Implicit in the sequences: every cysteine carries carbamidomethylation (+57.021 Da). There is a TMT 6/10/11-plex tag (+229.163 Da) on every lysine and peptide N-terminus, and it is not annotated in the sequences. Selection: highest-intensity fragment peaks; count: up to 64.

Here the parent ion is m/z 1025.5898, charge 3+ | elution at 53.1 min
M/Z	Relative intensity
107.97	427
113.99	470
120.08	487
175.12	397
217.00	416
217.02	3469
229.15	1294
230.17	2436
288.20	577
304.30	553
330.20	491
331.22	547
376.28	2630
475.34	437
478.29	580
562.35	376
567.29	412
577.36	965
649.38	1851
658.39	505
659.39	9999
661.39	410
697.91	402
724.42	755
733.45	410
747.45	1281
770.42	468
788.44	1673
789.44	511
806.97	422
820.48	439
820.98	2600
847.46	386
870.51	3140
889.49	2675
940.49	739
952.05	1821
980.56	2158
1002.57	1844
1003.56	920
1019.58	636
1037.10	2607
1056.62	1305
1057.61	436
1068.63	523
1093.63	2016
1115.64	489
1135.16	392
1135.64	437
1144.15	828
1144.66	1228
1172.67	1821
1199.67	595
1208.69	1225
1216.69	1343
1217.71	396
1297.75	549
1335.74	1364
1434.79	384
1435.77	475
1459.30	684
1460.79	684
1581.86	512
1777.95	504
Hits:
1) TFVFSEKPVFVYGLLTEPGEK - 99%
Mods: only the fixed ones
Molecular formula: C139[13C]12H231N26[15N]3O38
Precursor error: +4.1 ppm
Intensity explained: 73%
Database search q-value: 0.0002
Observed mass: 3073.748 Da
Residues the ladder does not order: S5-E6, G19-E20
Identified fragments: imm F 120.08, tag ion 230.17, y4^2+ 330.20, b1 331.22, y1 376.28, b2 478.29, y3 562.35, b3 577.36, b7^2+ 649.38, y4 659.39, b8^2+ 697.91, b4 724.42, b9^2+ 747.45, y5-H2O 770.42, y5 788.44, b10^2+ 820.98, b11^2+ 870.51, y6 889.49, b6 940.49, b12^2+ 952.05, b13^2+ 980.56, y7 1002.57, precursor-H2O^3+ 1019.58, b14^2+ 1037.10, b15^2+ 1093.63, y8 1115.64, b16-H2O^2+ 1135.16, b16-NH3^2+ 1135.64, b16^2+ 1144.15, y9 1172.67, b17-H2O^2+ 1199.67, b17^2+ 1208.69, b7 1297.75, y10 1335.74, y11 1434.79, y12 1581.86

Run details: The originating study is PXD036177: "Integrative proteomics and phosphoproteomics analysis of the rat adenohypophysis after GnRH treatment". The sample analysed here came from Rattus norvegicus. Recorded for this sample: material: adenohypophysis; multiplexed conditions: negative control and GnRH (gonadorelin) treated. Proteolysis: trypsin. Mass spectrometer: Q Exactive HF. Fragmentation method: HCD.